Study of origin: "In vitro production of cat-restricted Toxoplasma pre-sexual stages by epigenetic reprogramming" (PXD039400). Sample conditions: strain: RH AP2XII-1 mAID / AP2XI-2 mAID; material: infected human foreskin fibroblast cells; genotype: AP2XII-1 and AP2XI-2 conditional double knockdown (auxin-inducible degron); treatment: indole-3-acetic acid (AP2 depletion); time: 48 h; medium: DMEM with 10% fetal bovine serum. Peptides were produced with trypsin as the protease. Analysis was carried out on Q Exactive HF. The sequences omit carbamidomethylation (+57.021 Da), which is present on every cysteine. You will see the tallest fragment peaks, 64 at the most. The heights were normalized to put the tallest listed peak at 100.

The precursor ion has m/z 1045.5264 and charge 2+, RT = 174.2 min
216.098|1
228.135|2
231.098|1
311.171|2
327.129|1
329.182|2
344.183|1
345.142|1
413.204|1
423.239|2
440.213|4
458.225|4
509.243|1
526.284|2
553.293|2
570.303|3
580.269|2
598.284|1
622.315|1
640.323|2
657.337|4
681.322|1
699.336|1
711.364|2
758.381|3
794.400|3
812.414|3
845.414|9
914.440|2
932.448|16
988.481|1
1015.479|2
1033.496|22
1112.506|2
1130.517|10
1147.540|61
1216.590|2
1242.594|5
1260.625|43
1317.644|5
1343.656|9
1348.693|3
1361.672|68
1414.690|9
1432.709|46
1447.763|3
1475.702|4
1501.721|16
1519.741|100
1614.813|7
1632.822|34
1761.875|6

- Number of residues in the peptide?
  Number of residues: 19.

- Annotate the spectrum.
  {"423.239": "y(3) +TFR", "570.303": "y(4) +F", "657.337": "y(5) +S", "758.381": "y(6) +T", "845.414": "y(7) +S", "932.448": "y(8) +S", "1033.496": "y(9) +T", "1147.540": "y(10) +N", "1260.625": "y(11) +L", "1361.672": "y(12) +T", "1432.709": "y(13) +A", "1519.741": "y(14) +S", "1632.822": "y(15) +L", "1761.875": "y(16) +E", "228.135": "b(2) +LN", "329.182": "b(3) +T", "458.225": "b(4) +E", "914.440": "y(8)-H2O", "1015.479": "y(9)-H2O", "1130.517": "y(10)-NH3", "1343.656": "y(12)-H2O", "1414.690": "y(13)-H2O", "1501.721": "y(14)-H2O", "1614.813": "y(15)-H2O", "311.171": "b(3)-H2O", "440.213": "b(4)-H2O", "553.293": "b(5)-H2O", "711.364": "b(7)-H2O", "812.414": "b(8)-H2O", "216.098": "int(NT)", "231.098": "int(TE)", "327.129": "int(NTE-H2O)", "344.183": "int(TEL)", "345.142": "int(NTE)"}

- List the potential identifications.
  LNTELSATLNTSSTSFTFR (high, 99%)

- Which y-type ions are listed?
  y3, y4, y5, y6, y7, y8, y9, y10, y11, y12, y13, y14, y15 and y16.